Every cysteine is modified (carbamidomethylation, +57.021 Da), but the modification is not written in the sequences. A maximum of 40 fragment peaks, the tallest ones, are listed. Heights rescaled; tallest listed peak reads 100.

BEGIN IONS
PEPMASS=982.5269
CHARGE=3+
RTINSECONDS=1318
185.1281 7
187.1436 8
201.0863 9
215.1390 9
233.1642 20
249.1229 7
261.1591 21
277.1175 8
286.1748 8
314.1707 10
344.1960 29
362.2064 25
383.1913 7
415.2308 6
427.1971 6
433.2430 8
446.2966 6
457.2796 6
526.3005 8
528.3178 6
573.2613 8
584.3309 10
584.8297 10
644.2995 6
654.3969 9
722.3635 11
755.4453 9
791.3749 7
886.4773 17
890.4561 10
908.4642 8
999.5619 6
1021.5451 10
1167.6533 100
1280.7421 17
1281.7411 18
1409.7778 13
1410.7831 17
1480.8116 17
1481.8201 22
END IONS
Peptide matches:
1. LFTLAESLGGFESLAELPAIMTHASVLK (0.90)
Theoretical neutral mass: 2944.5620 Da
Intensity explained: 83%
Protein: Cystathionine gamma-lyase (CTH, P32929)
Location: 334-361
Species: Homo sapiens
Order not fixed by the main ion series: L1-F2, L4-L14, P18-A19, H23-A24, S25-K28
Fragment matches: 185.1281 is int(LA); 201.0863 is int(AE); 215.1390 is y4-NH3^2; 233.1642 is a2; 249.1229 is int(FT); 261.1591 is b2; 277.1175 is int(FE); 286.1748 is int(TLA); 314.1707 is int(LAE); 344.1960 is b3-H2O; 362.2064 is b3; 433.2430 is int(FTLA); 446.2966 is y4; 457.2796 is b4-H2O; 528.3178 is b5-H2O; 584.3309 is y11^2; 584.8297 is y11^2+i; 654.3969 is y6; 755.4453 is y7; 886.4773 is y8; 999.5619 is y9; 1167.6533 is y11; 1280.7421 is y12; 1281.7411 is y12+i; 1409.7778 is y13; 1410.7831 is y13+i; 1480.8116 is y14; 1481.8201 is y14+i

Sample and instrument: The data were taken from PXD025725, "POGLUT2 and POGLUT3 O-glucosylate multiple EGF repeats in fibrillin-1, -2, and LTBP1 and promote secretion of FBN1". organism=Homo sapiens. Sample conditions: strain: HEK293T; material: recombinant protein purified from conditioned medium; genotype: wild type; protein: FBN1 N-terminal fragment. enzyme=trypsin. Data were collected with HCD fragmentation on Q Exactive.